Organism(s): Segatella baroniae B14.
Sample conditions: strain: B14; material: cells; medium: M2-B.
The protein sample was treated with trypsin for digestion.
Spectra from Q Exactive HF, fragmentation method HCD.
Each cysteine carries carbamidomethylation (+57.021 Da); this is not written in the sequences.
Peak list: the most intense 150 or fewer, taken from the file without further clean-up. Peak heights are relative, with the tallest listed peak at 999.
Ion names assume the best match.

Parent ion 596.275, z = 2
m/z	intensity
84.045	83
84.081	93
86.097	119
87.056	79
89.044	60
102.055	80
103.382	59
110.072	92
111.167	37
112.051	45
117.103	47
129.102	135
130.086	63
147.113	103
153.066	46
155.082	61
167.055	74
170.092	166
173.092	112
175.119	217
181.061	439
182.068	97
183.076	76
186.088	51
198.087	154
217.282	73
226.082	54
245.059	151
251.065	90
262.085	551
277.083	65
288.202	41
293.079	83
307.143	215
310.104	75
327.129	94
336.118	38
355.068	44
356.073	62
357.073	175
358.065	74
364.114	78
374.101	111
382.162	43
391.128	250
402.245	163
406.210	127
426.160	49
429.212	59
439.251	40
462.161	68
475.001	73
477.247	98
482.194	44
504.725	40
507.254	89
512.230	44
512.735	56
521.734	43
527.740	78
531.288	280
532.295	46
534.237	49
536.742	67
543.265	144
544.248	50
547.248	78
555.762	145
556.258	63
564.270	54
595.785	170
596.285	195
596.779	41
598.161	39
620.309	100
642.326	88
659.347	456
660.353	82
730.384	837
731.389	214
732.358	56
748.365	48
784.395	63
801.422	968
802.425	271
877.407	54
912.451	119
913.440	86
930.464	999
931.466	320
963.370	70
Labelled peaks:
y1 +R 175.12
y2 +L 288.20
y3 +N 402.25
y4 +E 531.29
y5 +Q 659.35
y6 +A 730.38
y7 +A 801.42
y8 +E 930.46
b2 +NM(ox) 262.09
b3 +E 391.13
b4 +A 462.16
y5-NH3 642.33
y7-NH3 784.40
y8-H2O 912.45
y8-NH3 913.44
b2-CH4SO 198.09
b2-NH3 245.06
b3-CH4SO 327.13
b3-NH3 374.10
a1 87.06
internal M(ox)E 277.08
Imm-E-H2O 84.05
Imm-L/I 86.10
Imm-E 102.06
y4 isotope 532.30
y5 isotope 660.35
y6 isotope 731.39
y7 isotope 802.43
y8 isotope 931.47
First choice: NM(ox)EAAQENLR
ID confidence: high
Share of listed intensity explained: 57% | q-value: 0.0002 | Species: Segatella baroniae | Observed mass: 1190.535 Da